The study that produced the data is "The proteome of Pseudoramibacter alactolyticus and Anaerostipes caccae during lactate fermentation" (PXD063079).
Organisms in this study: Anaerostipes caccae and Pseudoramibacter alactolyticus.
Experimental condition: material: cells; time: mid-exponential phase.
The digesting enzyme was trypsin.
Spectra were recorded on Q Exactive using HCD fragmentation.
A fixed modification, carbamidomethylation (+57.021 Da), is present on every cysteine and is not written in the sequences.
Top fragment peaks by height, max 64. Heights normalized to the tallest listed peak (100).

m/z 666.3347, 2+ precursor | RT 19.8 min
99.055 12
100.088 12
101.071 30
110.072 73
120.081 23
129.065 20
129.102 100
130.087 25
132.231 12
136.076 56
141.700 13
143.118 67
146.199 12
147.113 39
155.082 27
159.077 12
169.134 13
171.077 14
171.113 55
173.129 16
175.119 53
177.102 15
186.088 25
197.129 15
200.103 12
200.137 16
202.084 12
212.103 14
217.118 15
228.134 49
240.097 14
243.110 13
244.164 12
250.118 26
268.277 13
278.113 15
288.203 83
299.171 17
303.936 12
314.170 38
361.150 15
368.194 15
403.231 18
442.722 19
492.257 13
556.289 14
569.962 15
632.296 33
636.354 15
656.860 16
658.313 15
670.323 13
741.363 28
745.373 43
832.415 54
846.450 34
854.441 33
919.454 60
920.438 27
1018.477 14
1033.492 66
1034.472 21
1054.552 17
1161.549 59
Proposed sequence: VAGANSSLNDDIR
Confidence in the match: confident
Close rivals: none close
Mods: none | Calculated monoisotopic mass: 1330.6477 Da | Precursor error: +5.4 ppm | Share of listed intensity explained: 37% | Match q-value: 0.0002 | Protein's organism: Anaerostipes caccae | Observed mass: 1330.655 Da | Order not fixed by the main ion series: V1-A2, S7-L8, N9-D10
Identified fragments:
  175.119 y1+ +R
  288.203 y2+ +I
  403.231 y3+ +D
  632.296 y5+ +ND
  832.415 y7+ +SL
  919.454 y8+ +S
  1033.492 y9+ +N
  1161.549 y11+ +GA
  171.113 b2+ +VA
  228.134 b3+ +G
  299.171 b4+ +A
  143.118 a2+
  200.137 a3+
  200.103 int AGA
  243.110 int GAN